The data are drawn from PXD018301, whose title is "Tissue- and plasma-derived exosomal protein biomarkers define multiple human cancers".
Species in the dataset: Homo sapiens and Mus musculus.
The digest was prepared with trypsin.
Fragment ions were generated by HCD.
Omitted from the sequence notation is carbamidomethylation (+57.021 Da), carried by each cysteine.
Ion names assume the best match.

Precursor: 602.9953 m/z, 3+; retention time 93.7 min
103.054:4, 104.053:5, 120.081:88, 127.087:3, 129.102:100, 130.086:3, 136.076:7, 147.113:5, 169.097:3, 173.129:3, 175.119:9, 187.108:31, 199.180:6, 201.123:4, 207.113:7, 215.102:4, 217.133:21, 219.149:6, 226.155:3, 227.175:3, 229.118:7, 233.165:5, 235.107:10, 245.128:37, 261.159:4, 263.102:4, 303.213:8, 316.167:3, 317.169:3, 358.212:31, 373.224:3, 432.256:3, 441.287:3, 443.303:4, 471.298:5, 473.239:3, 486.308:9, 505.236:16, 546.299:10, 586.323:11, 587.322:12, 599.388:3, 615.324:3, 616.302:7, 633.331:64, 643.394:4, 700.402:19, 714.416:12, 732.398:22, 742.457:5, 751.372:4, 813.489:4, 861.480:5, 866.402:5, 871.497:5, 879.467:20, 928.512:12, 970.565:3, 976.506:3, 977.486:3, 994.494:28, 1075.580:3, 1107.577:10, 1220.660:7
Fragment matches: none made
Peptide candidates: unidentified